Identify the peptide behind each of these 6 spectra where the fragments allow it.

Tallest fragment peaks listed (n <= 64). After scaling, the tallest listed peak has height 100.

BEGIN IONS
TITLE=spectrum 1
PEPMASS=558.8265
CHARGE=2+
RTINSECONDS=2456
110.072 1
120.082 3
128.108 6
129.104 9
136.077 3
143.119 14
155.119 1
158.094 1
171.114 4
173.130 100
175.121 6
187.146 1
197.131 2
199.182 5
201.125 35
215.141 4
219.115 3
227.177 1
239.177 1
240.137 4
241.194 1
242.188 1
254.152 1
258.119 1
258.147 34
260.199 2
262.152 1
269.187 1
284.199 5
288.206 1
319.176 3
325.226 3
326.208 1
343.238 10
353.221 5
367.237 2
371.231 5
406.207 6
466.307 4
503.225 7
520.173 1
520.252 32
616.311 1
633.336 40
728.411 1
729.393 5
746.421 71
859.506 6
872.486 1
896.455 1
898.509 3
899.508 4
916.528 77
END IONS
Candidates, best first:
- TVGILINSGSR (99%)
Modified residues: none
Formula: C47H85N15O16
Source protein: Mitochondrial-processing peptidase subunit alpha (PMPCA, Q10713)
Location: 89-99
Neutral mass: 1115.638 Da
Assigned peaks: {"internal GI-CO": 143.119, "y_1-NH3": 158.094, "internal GI": 171.114, "a_2": 173.130, "y_1": 175.121, "internal IL-CO": 199.182, "b_2": 201.125, "internal IL": 227.177, "b_3-H2O": 240.137, "b_3": 258.147, "y_2": 262.152, "internal GIL": 284.199, "y_3": 319.176, "a_4": 343.238, "b_4-H2O": 353.221, "b_4": 371.231, "y_4": 406.207, "b_5-H2O": 466.307, "y_5-NH3": 503.225, "y_5": 520.252, "y_6-NH3": 616.311, "y_6": 633.336, "y_7-H2O": 728.411, "y_7-NH3": 729.393, "y_7": 746.421, "y_8": 859.506, "y_9-NH3": 899.508, "y_9": 916.528}

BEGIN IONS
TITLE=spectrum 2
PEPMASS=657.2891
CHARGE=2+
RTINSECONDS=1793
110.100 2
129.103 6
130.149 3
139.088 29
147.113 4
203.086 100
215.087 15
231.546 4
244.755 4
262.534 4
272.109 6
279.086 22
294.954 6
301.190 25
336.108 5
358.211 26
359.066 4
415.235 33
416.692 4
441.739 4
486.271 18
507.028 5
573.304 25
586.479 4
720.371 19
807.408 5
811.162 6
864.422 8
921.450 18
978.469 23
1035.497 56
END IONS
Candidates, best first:
- MM[Oxidation]GGGGSFSAGGPGK (60%)
- M[Oxidation]MGGGGSFSAGGPGK (35%)
Localization is not certain.
Source protein: Mitochondrial-processing peptidase subunit alpha (PMPCA, Q10713)
Location: 343-357
Neutral mass: 1312.564 Da
Assigned peaks, taking the likeliest candidate: {"y_1-H2O": 129.103, "y_1": 147.113, "b_2-CH4SO": 215.087, "b_3-CH4SO": 272.109, "b_2": 279.086, "y_3": 301.190, "b_3": 336.108, "y_4": 358.211, "y_5": 415.235, "y_6": 486.271, "y_7": 573.304, "y_8": 720.371, "y_9": 807.408, "y_10": 864.422, "y_11": 921.450, "y_12": 978.469, "y_13": 1035.497}

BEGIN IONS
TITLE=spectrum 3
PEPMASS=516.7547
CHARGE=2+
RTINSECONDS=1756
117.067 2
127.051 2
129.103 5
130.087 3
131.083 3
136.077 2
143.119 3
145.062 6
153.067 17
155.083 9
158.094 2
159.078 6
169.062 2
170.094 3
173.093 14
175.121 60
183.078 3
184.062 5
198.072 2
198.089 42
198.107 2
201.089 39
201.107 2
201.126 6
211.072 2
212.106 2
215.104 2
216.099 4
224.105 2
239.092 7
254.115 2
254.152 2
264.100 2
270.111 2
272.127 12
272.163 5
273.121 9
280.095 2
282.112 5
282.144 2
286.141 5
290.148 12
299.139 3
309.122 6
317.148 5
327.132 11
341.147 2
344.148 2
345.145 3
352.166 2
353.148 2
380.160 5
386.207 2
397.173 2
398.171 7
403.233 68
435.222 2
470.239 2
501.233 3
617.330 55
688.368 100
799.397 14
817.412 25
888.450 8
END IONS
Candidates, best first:
- GSAEAVDIDR (99%)
Modified residues: none
Formula: C41H69N13O18
Source protein: Mitochondrial-processing peptidase subunit alpha (PMPCA, Q10713)
Location: 279-288
Neutral mass: 1031.495 Da
Assigned peaks: {"a_2": 117.067, "b_2-H2O": 127.051, "internal SA-CO": 131.083, "b_2": 145.062, "y_1-NH3": 158.094, "internal SA": 159.078, "internal AE-CO": 173.093, "y_1": 175.121, "internal AE-H2O": 183.078, "b_3-H2O": 198.089, "internal AE": 201.089, "internal VD": 215.104, "b_3": 216.099, "internal AEA-H2O": 254.115, "internal AEA": 272.127, "y_2-NH3": 273.121, "internal AVD": 286.141, "y_2": 290.148, "a_4": 317.148, "b_4-H2O": 327.132, "internal DID": 344.148, "b_4": 345.145, "y_3-NH3": 386.207, "b_5-H2O": 398.171, "y_3": 403.233, "y_4-NH3": 501.233, "y_5": 617.330, "y_6": 688.368, "y_7-H2O": 799.397, "y_7": 817.412, "y_8": 888.450}

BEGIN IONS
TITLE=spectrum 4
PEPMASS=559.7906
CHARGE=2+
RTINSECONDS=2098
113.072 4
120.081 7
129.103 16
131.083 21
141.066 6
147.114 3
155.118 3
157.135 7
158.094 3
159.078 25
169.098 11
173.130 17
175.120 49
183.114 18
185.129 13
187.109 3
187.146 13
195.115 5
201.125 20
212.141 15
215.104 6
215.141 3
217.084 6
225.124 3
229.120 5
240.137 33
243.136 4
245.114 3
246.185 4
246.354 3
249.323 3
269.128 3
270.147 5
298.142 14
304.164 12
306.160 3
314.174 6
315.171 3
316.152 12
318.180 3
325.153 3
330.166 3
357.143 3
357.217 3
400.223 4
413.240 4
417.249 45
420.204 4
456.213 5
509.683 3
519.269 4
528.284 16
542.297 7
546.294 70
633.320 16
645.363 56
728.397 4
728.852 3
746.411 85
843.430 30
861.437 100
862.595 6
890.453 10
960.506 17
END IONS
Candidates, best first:
- GTVDTVELER (99%)
Modified residues: none
Formula: C46H79N13O19
Source protein: Mitochondrial-processing peptidase subunit alpha (PMPCA, Q10713)
Location: 417-426
Neutral mass: 1117.567 Da
Assigned peaks: {"a_2": 131.083, "b_2-H2O": 141.066, "y_1-NH3": 158.094, "b_2": 159.078, "internal TV-CO": 173.130, "y_1": 175.120, "internal TV-H2O": 183.114, "internal VD-CO": 187.109, "internal TV": 201.125, "internal VD": 215.104, "internal EL-CO": 215.141, "internal DT": 217.084, "internal EL-H2O": 225.124, "internal VE": 229.120, "b_3-H2O": 240.137, "internal EL": 243.136, "internal TVD-H2O": 298.142, "y_2": 304.164, "internal TVD": 316.152, "internal TVE": 330.166, "y_3-NH3": 400.223, "y_3": 417.249, "b_5-H2O": 456.213, "y_4-H2O": 528.284, "y_4": 546.294, "y_5": 645.363, "y_6-H2O": 728.397, "y_6": 746.411, "y_7-H2O": 843.430, "y_7": 861.437, "y_8": 960.506}

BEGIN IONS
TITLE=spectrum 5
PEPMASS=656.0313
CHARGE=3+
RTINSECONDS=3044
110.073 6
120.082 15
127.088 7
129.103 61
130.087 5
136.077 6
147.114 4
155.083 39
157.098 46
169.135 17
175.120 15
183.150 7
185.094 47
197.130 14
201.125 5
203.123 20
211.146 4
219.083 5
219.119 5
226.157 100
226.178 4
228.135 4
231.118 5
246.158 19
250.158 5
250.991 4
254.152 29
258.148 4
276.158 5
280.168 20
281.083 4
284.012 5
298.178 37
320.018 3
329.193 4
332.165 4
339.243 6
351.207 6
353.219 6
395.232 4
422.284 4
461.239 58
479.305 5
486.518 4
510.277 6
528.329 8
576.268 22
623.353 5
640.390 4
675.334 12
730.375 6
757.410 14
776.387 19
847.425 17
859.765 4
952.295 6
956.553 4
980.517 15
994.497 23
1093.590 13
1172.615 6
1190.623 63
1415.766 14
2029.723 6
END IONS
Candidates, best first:
- SPLPGVPKPVFATVDGQEK (99%)
Modified residues: none
Formula: C90H144N22O27
Source protein: Mitochondrial-processing peptidase subunit alpha (PMPCA, Q10713)
Location: 46-64
Neutral mass: 1965.072 Da
Assigned peaks: {"F immonium": 120.082, "internal PG-CO": 127.088, "y_1-H2O": 129.103, "y_1-NH3": 130.087, "y_1": 147.114, "internal PG": 155.083, "a_2": 157.098, "internal VP-CO": 169.135, "internal PL-CO": 183.150, "b_2": 185.094, "internal VP": 197.130, "internal TV": 201.125, "internal PL": 211.146, "internal PK": 226.157, "internal PGV": 254.152, "y_2-H2O": 258.148, "y_2": 276.158, "b_3-H2O": 280.168, "b_3": 298.178, "internal PGVP": 351.207, "b_4": 395.232, "y_4": 461.239, "internal PGVPK": 479.305, "y_5": 576.268, "internal PKPVFA": 640.390, "y_6": 675.334, "y_7": 776.387, "y_8": 847.425, "y_9": 994.497, "y_11-H2O": 1172.615, "y_11": 1190.623, "y_13": 1415.766}

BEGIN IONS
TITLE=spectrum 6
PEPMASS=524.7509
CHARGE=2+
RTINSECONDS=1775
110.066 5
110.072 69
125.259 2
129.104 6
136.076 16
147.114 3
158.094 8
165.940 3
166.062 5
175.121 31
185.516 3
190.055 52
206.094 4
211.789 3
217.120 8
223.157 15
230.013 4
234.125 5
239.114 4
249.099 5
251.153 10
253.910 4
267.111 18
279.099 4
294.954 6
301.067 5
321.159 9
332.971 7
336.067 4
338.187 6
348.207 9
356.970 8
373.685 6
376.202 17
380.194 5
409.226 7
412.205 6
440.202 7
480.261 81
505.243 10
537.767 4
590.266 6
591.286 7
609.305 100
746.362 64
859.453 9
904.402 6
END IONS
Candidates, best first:
- [Acetyl]-M[Oxidation]IHEAAYR (99%)
Modified residues: acetylation on the N-terminus and oxidation on M1
Formula: C45H69N13O14S
Source protein: Mitochondrial-processing peptidase subunit alpha (PMPCA, Q10713)
Location: 208-215
Neutral mass: 1047.487 Da
Assigned peaks: {"H immonium": 110.072, "Y immonium": 136.076, "y_1-NH3": 158.094, "y_1": 175.121, "b_1": 190.055, "internal IH-CO": 223.157, "internal HE-H2O": 249.099, "internal IH": 251.153, "internal HE": 267.111, "y_2-NH3": 321.159, "y_2": 338.187, "y_6^2": 373.685, "b_3-CH4SO": 376.202, "internal IHE": 380.194, "y_3": 409.226, "a_3": 412.205, "b_3": 440.202, "y_4": 480.261, "b_4-CH4SO": 505.243, "y_5-H2O": 591.286, "y_5": 609.305, "y_6": 746.362, "y_7": 859.453}

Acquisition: Sample organism: Homo sapiens. Fragmentation = HCD.